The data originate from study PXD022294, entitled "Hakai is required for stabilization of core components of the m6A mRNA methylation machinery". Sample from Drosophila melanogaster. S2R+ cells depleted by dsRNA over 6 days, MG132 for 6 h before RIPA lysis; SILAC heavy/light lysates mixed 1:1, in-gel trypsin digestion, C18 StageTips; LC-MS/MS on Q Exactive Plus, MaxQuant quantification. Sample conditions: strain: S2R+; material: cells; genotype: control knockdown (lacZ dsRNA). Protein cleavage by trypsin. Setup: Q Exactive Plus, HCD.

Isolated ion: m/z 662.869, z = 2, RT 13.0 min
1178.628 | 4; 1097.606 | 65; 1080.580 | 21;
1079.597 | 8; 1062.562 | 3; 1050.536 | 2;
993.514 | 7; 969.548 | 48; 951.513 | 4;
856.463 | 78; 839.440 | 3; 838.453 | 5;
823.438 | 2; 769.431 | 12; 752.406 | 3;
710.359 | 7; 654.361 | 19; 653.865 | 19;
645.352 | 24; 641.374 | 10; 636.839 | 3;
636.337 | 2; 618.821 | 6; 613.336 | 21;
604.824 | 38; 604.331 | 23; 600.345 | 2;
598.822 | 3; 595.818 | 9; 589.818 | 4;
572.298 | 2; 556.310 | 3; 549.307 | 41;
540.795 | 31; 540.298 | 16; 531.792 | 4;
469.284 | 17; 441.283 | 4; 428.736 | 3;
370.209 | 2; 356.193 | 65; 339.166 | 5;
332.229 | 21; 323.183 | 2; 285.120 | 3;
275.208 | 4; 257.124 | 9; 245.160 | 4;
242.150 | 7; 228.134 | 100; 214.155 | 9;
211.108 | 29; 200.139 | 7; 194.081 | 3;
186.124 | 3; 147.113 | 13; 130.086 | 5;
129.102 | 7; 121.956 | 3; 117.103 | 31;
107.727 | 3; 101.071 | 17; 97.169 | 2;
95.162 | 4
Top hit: VQQISQTAHGKK
Match probability: 99%
Mods: none | Theoretical neutral mass: 1323.7259 Da | Explained intensity: 75% | Source protein: Eukaryotic translation initiation factor 3 subunit A (eIF3a, Q9VN25) | Observed mass: 1323.723 Da
Fragment matches: {"Imm-Q": 101.071, "y1-H2O+": 129.102, "y1-NH3+": 130.086, "y1+": 147.113, "internal GK": 186.124, "a2+": 200.139, "b2-NH3+": 211.108, "internal QI-CO": 214.155, "b2+": 228.134, "internal QI": 242.150, "internal QQ": 257.124, "y2+": 275.208, "internal HGK": 323.183, "y3+": 332.229, "b3-NH3+": 339.166, "b3+": 356.193, "internal QQI": 370.209, "y8++": 428.736, "y10-H2O++": 540.298, "y10-NH3++": 540.795, "y10++": 549.307, "b5+": 556.310, "b11++": 589.818, "y11-H2O++": 604.331, "y11-NH3++": 604.824, "y11++": 613.336, "y6+": 641.374, "p-H2O++": 653.865, "p-NH3++": 654.361, "y7-NH3+": 752.406, "y7+": 769.431, "y9+": 969.548, "b9+": 993.514, "b10+": 1050.536, "y10-H2O+": 1079.597, "y10-NH3+": 1080.580, "y10+": 1097.606, "b11+": 1178.628}